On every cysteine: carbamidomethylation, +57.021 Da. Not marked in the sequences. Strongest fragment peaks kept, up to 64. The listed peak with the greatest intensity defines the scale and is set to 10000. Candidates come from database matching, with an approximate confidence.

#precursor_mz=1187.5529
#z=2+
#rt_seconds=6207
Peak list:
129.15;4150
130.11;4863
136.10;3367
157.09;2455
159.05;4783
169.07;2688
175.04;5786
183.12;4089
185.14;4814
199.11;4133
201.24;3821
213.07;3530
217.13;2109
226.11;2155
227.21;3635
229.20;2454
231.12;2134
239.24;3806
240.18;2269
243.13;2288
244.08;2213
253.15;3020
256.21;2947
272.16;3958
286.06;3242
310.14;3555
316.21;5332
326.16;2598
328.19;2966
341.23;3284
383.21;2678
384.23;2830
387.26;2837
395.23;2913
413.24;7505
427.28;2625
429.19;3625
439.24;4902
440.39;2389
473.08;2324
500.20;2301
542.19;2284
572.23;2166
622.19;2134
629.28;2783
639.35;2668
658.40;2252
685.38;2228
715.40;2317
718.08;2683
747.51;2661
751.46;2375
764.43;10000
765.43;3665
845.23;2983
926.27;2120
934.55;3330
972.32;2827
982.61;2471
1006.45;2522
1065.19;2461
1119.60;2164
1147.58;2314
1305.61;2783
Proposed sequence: WPEPETVDDWGQGIPLDYTR, 0.90
Mods: none | Theoretical neutral mass: 2373.0913 Da | Backbone bonds with an ion: 8 of 19 | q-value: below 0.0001 | Protein: Epoxide hydrolase (MSMEI_5509, I7GFL3) | Protein positions: 30-49
Peaks accounted for: y1 = 175.04 | y3 = 439.24 | y6 = 764.43 | y8 = 934.55 | y10 = 1119.60 | y11 = 1305.61 | b3 = 413.24 | b5 = 639.35 | y1-H2O = 157.09 | b3-H2O = 395.23 | a2 = 256.21 | Y immonium = 136.10 | y6 13C = 765.43

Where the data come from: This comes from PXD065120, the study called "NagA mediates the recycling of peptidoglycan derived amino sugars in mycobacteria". Taxonomy: Mycolicibacterium smegmatis. Sample details: material: whole cells; medium: Middlebrook 7H9; time: mid-exponential phase (OD600 0.8); genotype: wild type. The protease used was trypsin. The instrument used was Orbitrap Fusion. Low-resolution MS/MS; allow 0.5 m/z on fragment masses.